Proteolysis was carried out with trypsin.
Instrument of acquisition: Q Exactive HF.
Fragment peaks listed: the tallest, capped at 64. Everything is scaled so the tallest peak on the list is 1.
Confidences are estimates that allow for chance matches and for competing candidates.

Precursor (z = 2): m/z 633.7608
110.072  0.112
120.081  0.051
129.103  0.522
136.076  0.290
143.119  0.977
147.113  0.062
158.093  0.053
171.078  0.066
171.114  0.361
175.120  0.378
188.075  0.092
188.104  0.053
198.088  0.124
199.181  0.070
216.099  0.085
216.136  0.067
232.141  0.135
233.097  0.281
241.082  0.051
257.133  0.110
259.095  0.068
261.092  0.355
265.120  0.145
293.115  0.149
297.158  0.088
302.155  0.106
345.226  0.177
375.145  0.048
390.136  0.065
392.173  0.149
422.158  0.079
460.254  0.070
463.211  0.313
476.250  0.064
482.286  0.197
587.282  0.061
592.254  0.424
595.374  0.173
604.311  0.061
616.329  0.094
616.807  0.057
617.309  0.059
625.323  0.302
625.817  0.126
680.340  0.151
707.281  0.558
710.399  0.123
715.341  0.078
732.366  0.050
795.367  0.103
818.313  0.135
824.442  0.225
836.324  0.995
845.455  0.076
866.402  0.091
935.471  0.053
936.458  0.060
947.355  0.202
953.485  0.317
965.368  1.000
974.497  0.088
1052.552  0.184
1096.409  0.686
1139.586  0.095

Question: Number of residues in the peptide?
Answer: It contains 11 residues.

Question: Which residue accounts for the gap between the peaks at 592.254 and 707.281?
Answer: The match is aspartate (D): gap 115.027, residue mass 115.027.

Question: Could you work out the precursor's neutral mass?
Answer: It comes to 1265.507 Da, via (m/z − 1.00728) × 2.

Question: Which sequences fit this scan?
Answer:
1) GIMEEDEAC(+57.02)GR (confidence 99%)

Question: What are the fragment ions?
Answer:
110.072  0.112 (?)
120.081  0.051 (?)
129.103  0.522 (?)
136.076  0.290 (?)
143.119  0.977 (a2)
147.113  0.062 (?)
158.093  0.053 (y1-NH3)
171.078  0.066 (?)
171.114  0.361 (b2)
175.120  0.378 (y1)
188.075  0.092 (?)
188.104  0.053 (?)
198.088  0.124 (?)
199.181  0.070 (?)
216.099  0.085 (?)
216.136  0.067 (?)
232.141  0.135 (y2)
233.097  0.281 (ME-CO internal)
241.082  0.051 (EE-H2O internal)
257.133  0.110 (?)
259.095  0.068 (EE internal)
261.092  0.355 (ME internal)
265.120  0.145 (?)
293.115  0.149 (?)
297.158  0.088 (?)
302.155  0.106 (b3)
345.226  0.177 (?)
375.145  0.048 (y3-NH3)
390.136  0.065 (MEE internal)
392.173  0.149 (y3)
422.158  0.079 (?)
460.254  0.070 (?)
463.211  0.313 (y4)
476.250  0.064 (?)
482.286  0.197 (?)
587.282  0.061 (?)
592.254  0.424 (y5)
595.374  0.173 (?)
604.311  0.061 (?)
616.329  0.094 (?)
616.807  0.057 (?)
617.309  0.059 (?)
625.323  0.302 (?)
625.817  0.126 (?)
680.340  0.151 (?)
707.281  0.558 (y6)
710.399  0.123 (?)
715.341  0.078 (?)
732.366  0.050 (?)
795.367  0.103 (?)
818.313  0.135 (y7-H2O)
824.442  0.225 (?)
836.324  0.995 (y7)
845.455  0.076 (?)
866.402  0.091 (?)
935.471  0.053 (?)
936.458  0.060 (?)
947.355  0.202 (y8-H2O)
953.485  0.317 (?)
965.368  1.000 (y8)
974.497  0.088 (?)
1052.552  0.184 (?)
1096.409  0.686 (y9)
1139.586  0.095 (?)

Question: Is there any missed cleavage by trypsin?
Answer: Missed cleavages: none.

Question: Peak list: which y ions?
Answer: y1, y2, y3, y4, y5, y6, y7, y8 and y9.

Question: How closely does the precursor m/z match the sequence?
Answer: We calculate m/z 633.7581, so the error is +4.3 ppm.